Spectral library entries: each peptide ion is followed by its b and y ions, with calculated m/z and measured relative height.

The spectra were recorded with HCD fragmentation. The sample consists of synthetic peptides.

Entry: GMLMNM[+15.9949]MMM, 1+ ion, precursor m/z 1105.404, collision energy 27
"281.099","208" y2;
"302.153","868" b3;
"559.175","264" y4;
"673.218","472" y5;
"694.272","1000" b6;
"825.313","698" b7;
"956.353","377" b8

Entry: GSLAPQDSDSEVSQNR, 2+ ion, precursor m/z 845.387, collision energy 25
"258.145","170" b3;
"289.162","20" y2;
"329.182","130" b4;
"417.220","20" y3;
"504.252","90" y4;
"603.321","30" y5;
"632.774","10" y11^2;
"681.300","1000" y12^2;
"716.819","160" y13^2;
"732.363","10" y6;
"819.396","40" y7;
"934.422","20" y8;
"1021.454","50" y9;
"1136.481","60" y10;
"1264.540","20" y11;
"1361.593","350" y12;
"1432.630","20" y13

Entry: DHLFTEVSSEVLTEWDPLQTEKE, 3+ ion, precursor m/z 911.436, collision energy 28
"148.060","220" y1;
"253.093","130" b2;
"276.155","470" y2;
"366.177","170" b3;
"405.198","160" y3;
"421.706","100" b7^2;
"422.724","100" y7^2;
"465.222","100" b8^2;
"506.246","610" y4;
"513.246","90" b4;
"573.277","300" y9^2;
"614.293","80" b5;
"622.793","370" b11^2;
"634.304","240" y5;
"679.335","200" b12^2;
"688.322","80" y11^2;
"729.859","190" b13^2;
"743.336","210" b6;
"794.399","90" y13^2;
"842.404","450" b7;
"844.441","960" y7;
"929.436","140" b8;
"959.468","610" y8;
"1145.547","1000" y9;
"1244.579","390" b11;
"1274.590","220" y10;
"1357.663","150" b12;
"1375.638","230" y11